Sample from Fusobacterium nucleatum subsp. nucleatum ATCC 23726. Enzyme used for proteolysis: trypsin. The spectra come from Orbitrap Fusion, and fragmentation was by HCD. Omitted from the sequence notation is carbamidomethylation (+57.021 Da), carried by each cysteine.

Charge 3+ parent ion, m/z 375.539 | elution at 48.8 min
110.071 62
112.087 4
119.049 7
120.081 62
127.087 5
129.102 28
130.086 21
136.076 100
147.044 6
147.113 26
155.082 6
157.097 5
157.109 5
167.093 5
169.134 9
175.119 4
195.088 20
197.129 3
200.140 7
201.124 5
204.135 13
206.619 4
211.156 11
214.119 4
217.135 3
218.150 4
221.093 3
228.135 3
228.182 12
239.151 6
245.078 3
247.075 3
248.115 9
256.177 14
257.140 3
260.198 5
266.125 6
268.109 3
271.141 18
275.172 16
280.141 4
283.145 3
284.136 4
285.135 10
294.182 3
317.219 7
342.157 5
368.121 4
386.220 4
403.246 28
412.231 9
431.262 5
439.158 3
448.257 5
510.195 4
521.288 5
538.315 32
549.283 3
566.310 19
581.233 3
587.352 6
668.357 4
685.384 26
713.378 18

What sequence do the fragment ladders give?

With a charge of 3+, the precursor at m/z 375.539 amounts to 1123.595 Da as a neutral molecule.

Reading the y ions from the C-terminus, with water plus a proton (19.018) as the start:
y1 147.113: +128.095 = K
y2 218.150: +71.037 = A
y3 275.172: +57.022 = G
y4 412.231: +137.059 = H
The gap from the last y ion to the whole peptide (MH+) is 712.37, which corresponds to a gap, not read here

b ions in order from the N-terminus, measured from a proton (1.007):
b2 256.177: +255.170 = a gap that fits R + V (order open)
b3 403.246: +147.069 = F
b4 566.310: +163.064 = Y
b5 713.378: +147.068 = F

Putting the steps together: [gap 255.170]FYFHGAK. This is not a full sequence.

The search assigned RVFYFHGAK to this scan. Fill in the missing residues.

255.170: RV, 255.170 by calculation
The peptide's calculated mass is 1123.593 Da.

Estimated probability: 99%
Ions assigned:
136.076 Imm-Y
120.081 b2-NH3++
110.071 Imm-H
538.315 a4
129.102 y1-H2O
403.246 b3
685.384 a5
147.113 y1
130.086 y1-NH3
195.088 int(HG)
566.310 b4
713.378 b5
275.172 y3
256.177 b2
228.182 a2
285.135 int(FH)
412.231 y4
200.140 y2-H2O
266.125 int(HGA)
239.151 b2-NH3
342.157 int(FHG)
167.093 int(HG-CO)
201.124 y2-NH3
112.087 Imm-R-NH3
386.220 b3-NH3
218.150 y2
206.619 y4++
257.140 int(FH-CO)
549.283 b4-NH3